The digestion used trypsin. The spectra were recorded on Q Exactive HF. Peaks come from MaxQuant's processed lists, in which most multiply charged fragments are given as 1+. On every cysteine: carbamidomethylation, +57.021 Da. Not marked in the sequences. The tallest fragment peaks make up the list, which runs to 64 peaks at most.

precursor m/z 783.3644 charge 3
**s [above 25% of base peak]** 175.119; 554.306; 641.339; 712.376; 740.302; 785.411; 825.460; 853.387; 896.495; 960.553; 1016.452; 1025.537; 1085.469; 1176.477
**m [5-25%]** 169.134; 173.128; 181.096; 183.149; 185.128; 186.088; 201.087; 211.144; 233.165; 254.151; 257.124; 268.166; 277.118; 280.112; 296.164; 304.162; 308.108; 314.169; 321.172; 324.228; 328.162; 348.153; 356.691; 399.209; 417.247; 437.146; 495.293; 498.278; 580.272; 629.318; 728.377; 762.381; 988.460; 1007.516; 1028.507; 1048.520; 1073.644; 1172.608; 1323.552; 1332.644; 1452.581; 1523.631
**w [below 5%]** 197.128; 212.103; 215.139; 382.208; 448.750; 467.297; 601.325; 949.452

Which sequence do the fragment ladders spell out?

A precursor at m/z 783.3644 with charge 3+ means a neutral mass of 2347.071 Da.

In the y series, reading runs from the C-terminus and begins at water plus a proton (19.018):
y1 175.119: +156.101 = R
y2 304.162: +129.043 = E
y3 417.247: +113.085 = L/I
y4 554.306: +137.059 = H
y5 641.339: +87.033 = S
y6 712.376: +71.037 = A
y7 825.460: +113.084 = L/I
y8 896.495: +71.035 = A
y9 1025.537: +129.042 = E
y10 1172.608: +147.071 = F
y11 1332.644: +160.036 = C(+57.02)
MH+ - last y ion: 1015.43 = residues left unassigned

Series: b; read from: N-terminus; start: a proton (1.007):
b2 201.087: +200.080 = a gap that fits A + E (order open)
b3 314.169: +113.082 = L/I
b5 580.272: +266.103 = a gap that fits E + H (order open)
b6 740.302: +160.030 = C(+57.02)
b7 853.387: +113.085 = L/I
b8 1016.452: +163.065 = Y
b9 1176.477: +160.025 = C(+57.02)
b10 1323.552: +147.075 = F
b11 1452.581: +129.029 = E
b12 1523.631: +71.050 = A

Partial sequence: <200.080>L<266.103>CLYCFEALASHLER. I and L are not distinguished.

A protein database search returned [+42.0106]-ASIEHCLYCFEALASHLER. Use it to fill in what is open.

[+42.0106]-AS accounts for the 200.080 gap (calc. 200.080).
EH accounts for the 266.103 gap (calc. 266.102).
Whole peptide: calculated 2347.073 Da, measured 2347.071.

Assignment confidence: confident, 99%
Interpreted peaks: 175.119 (y1+), 185.128 (int. AL), 201.087 (b2+), 277.118 (int. FE), 280.112 (int. CF-CO), 296.164 (b3-H2O+), 304.162 (y2+), 308.108 (int. CF), 314.169 (b3+), 321.172 (y5++), 348.153 (int. FEA), 356.691 (y6++), 417.247 (y3+), 448.750 (y8++), 554.306 (y4+), 580.272 (b5+), 641.339 (y5+), 712.376 (y6+), 740.302 (b6+), 825.460 (y7+), 853.387 (b7+), 896.495 (y8+), 988.460 (a8+), 1016.452 (b8+), 1025.537 (y9+), 1172.608 (y10+), 1176.477 (b9+), 1323.552 (b10+), 1332.644 (y11+), 1452.581 (b11+), 1523.631 (b12+)